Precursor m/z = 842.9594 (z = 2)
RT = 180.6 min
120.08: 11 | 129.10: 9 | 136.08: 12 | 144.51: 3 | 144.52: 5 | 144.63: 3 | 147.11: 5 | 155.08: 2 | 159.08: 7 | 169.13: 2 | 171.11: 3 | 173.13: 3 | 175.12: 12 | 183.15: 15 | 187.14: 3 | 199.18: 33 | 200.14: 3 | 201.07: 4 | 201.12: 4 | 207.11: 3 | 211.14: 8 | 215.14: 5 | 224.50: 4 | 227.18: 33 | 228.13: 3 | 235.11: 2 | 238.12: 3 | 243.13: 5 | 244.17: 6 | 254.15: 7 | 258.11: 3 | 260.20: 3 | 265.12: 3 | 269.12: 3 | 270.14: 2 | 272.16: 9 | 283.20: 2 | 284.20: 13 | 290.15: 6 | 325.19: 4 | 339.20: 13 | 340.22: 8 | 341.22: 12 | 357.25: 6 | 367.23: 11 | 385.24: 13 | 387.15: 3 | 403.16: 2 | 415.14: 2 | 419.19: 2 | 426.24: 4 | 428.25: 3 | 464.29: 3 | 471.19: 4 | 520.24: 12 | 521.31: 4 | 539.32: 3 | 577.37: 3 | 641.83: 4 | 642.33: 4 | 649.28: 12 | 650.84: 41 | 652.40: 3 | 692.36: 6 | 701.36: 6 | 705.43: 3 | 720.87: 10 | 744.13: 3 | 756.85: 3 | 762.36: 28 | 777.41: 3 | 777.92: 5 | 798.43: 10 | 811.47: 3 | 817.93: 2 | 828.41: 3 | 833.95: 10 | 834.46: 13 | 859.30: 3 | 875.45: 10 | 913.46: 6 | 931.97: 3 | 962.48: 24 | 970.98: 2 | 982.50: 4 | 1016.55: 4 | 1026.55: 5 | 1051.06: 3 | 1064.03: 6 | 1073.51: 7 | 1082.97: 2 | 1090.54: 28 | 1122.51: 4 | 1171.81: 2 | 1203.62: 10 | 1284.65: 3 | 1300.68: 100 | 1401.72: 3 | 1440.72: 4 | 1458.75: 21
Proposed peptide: ILGTPIQSIIETEDR, probability 99%
Elemental formula: C73H125N19O26
Monoisotopic mass: 1683.9043 Da
Intensity explained: 72%
Cleavages seen: 13 of 14
Taxon: Drosophila melanogaster
Precursor neutral mass: 1683.904 Da
Order not fixed by the main ion series: none
Annotated peaks: 159.08 is internal GT | 171.11 is internal LG | 173.13 is internal SI-CO | 175.12 is y1 | 183.15 is internal PI-CO | 199.18 is a2 | 201.12 is internal SI | 211.14 is internal PI | 215.14 is internal IE-CO | 227.18 is b2 | 243.13 is internal IE | 254.15 is internal LGT-H2O | 272.16 is internal LGT | 284.20 is b3 | 290.15 is y2 | 339.20 is internal PIQ | 357.25 is a4 | 367.23 is b4-H2O | 385.24 is b4 | 419.19 is y3 | 426.24 is internal PIQS | 464.29 is b5-H2O | 520.24 is y4 | 577.37 is b6-H2O | 641.83 is y11-H2O 2+ | 642.33 is y11-NH3 2+ | 649.28 is y5 | 650.84 is y11 2+ | 652.40 is internal PIQSII | 692.36 is y12-H2O 2+ | 701.36 is y12 2+ | 705.43 is b7-H2O | 720.87 is y13-H2O 2+ | 762.36 is y6 | 777.41 is y14-H2O 2+ | 777.92 is y14-H2O 2+ iso1 | 833.95 is prec-H2O 2+ | 834.46 is prec-H2O 2+ iso1 | 875.45 is y7 | 962.48 is y8 | 1073.51 is y9-NH3 | 1090.54 is y9 | 1203.62 is y10 | 1300.68 is y11 | 1401.72 is y12 | 1458.75 is y13

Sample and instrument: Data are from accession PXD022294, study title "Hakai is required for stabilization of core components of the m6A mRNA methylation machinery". Source organism: Drosophila melanogaster. Sample details: strain: S2R+; material: cells; genotype: control knockdown (lacZ dsRNA). The protease here was trypsin. These are HCD spectra acquired on Q Exactive Plus.